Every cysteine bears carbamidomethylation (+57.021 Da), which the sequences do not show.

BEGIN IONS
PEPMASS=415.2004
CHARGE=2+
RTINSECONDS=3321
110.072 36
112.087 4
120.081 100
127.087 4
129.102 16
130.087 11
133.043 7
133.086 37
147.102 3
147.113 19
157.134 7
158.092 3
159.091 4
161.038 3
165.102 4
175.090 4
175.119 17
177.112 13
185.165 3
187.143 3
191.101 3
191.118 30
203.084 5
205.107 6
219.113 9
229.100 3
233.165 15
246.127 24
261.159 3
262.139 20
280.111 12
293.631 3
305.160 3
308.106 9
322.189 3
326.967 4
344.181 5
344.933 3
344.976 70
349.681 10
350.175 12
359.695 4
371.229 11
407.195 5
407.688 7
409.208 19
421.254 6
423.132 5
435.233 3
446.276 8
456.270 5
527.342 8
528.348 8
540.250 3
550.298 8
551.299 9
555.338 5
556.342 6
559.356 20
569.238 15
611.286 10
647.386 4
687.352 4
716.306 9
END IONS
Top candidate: AFAMFDK
Chance of being right: 0.98
Molecular formula: C39H56N8O10S
Mass error: +2.7 ppm
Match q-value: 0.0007
Stretches of unproven order: A1-F2
Matched peaks: 147.113 -> y1, 262.139 -> y2, 409.208 -> y3, 540.250 -> y4, 611.286 -> y5, 219.113 -> b2, 129.102 -> y1-18, 130.087 -> y1-17, 191.118 -> a2, 120.081 -> immonium F
Another precursor seems to contribute: RLWVHEVFR (3+, m/z 414.57): 175.119 -> y1, 322.189 -> y2, 421.254 -> y3, 456.270 -> b3, 550.298 -> y4, 555.338 -> b4

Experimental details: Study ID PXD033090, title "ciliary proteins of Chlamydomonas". Sample source (organism): Chlamydomonas reinhardtii. Recorded for this sample: strain: 21gr (CC-1690, mt+); genotype: wild type; material: cilia. Digest: trypsin. Spectra were acquired by HCD fragmentation; the instrument was Q Exactive HF.